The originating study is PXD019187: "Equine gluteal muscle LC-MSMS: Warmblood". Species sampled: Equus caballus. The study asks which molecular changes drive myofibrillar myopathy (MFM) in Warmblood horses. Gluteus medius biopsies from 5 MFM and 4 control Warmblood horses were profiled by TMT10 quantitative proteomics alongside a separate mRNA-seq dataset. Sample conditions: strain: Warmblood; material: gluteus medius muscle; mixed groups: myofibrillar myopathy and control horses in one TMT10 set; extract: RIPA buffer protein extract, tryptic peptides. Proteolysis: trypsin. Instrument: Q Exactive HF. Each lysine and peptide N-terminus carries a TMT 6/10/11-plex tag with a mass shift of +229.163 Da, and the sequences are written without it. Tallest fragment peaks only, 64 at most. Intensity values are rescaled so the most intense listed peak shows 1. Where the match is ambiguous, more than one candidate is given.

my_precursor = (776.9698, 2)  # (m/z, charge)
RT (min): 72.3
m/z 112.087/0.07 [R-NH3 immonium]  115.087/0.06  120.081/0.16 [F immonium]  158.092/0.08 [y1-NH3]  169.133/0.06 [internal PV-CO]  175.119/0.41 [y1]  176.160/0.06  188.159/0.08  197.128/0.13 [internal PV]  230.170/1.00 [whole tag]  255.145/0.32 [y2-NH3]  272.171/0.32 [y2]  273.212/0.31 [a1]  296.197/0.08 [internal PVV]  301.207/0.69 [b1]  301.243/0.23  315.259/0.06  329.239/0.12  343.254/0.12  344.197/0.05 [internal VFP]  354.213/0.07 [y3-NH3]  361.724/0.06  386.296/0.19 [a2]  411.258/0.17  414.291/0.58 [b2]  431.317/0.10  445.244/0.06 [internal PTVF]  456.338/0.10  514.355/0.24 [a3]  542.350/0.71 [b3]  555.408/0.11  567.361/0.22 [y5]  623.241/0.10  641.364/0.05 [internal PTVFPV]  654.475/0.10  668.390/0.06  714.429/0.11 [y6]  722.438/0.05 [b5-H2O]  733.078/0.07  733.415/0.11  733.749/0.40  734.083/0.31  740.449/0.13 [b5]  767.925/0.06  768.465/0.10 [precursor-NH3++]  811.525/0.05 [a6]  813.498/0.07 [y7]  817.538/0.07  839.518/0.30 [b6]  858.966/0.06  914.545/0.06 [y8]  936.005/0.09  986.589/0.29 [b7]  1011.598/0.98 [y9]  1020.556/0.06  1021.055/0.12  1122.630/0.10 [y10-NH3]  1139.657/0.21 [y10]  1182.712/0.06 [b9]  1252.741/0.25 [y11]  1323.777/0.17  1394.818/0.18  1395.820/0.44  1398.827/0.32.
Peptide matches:
1) ALQPTVFPVVPR, 0.99
Molecular formula: C71[13C]4H122N17[15N]O17
Share of listed intensity explained: 68%
Cleavages seen: 10 of 11
Protein match: Long-chain-fatty-acid--CoA ligase (ACSL1, A0A9L0S9A9)
Position in protein: 399-410
Species: Equus caballus
Measured neutral mass: 1551.925 Da
Residues the ladder does not order: P8-V9